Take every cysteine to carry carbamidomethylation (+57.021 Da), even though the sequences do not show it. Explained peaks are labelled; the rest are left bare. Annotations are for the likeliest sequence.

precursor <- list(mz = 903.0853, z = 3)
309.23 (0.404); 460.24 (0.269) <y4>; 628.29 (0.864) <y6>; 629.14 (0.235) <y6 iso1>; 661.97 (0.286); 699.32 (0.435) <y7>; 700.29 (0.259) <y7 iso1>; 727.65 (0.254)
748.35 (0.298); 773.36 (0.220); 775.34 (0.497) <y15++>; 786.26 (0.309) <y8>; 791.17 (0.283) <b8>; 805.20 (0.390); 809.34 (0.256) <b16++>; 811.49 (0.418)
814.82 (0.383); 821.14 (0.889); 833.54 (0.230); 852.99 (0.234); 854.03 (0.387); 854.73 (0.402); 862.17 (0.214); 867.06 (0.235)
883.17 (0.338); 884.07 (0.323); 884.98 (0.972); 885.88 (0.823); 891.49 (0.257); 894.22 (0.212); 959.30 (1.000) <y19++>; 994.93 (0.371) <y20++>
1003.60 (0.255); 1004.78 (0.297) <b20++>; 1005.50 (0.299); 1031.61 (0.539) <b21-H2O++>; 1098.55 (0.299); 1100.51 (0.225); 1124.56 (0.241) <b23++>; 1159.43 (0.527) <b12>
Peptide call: NCSAASEAPTAVNQQSSAFSAPAPSTR
Probability correct: 90%
Mods: only the fixed ones | Calculated mass: 2706.2304 Da | Precursor error: +1.4 ppm | Measured neutral mass: 2706.234 Da

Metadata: For digestion, trypsin was used. The peptide ions were fragmented by CID. Fragment masses are of low resolution, good to about 0.5 m/z.